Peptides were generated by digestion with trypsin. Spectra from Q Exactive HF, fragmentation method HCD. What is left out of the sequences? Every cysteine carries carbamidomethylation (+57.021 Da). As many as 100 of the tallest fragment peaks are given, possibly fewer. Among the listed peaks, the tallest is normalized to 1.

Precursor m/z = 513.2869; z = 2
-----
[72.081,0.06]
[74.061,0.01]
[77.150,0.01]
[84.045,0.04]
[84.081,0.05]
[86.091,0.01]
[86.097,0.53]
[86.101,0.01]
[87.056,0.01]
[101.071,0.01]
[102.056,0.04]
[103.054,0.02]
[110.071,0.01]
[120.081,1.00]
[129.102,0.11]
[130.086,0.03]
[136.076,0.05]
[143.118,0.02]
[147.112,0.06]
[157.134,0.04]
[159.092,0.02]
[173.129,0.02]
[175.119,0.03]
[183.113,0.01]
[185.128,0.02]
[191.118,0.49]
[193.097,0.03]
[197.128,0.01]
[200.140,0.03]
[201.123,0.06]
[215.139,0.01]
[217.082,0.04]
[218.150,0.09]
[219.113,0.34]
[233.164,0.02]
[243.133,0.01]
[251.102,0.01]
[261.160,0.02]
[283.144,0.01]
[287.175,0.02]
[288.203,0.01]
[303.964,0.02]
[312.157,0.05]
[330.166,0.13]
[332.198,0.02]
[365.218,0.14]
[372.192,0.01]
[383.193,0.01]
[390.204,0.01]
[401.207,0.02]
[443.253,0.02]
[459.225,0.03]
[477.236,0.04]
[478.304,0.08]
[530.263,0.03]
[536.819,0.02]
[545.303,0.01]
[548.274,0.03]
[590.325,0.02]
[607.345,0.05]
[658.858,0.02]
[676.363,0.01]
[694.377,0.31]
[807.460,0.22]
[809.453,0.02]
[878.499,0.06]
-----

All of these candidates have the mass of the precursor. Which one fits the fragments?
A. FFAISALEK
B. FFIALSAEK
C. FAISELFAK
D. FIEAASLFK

It's C: FAISELFAK. The b and y ions that match come to 2 for A, 2 for B, 11 for C and 4 for D.

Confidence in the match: confident, 99%
Identified fragments:
147.112 → y1
218.150 → y2
365.218 → y3
478.304 → y4
607.345 → y5
694.377 → y6
807.460 → y7
878.499 → y8
219.113 → b2
332.198 → b3
548.274 → b5
129.102 → y1-H2O
130.086 → y1-NH3
200.140 → y2-H2O
201.123 → y2-NH3
676.363 → y6-H2O
530.263 → b5-H2O
191.118 → a2
157.134 → internal-AI-CO
185.128 → internal-AI
215.139 → internal-EL-CO
217.082 → internal-SE
233.164 → internal-LF-CO
243.133 → internal-EL
261.160 → internal-LF
312.157 → internal-ISE-H2O
330.166 → internal-ISE
372.192 → internal-ELF-H2O
390.204 → internal-ELF
443.253 → internal-ISEL
477.236 → internal-SELF
84.045 → immonium E-H2O
84.081 → immonium K-NH3
86.097 → immonium L/I
102.056 → immonium E
120.081 → immonium F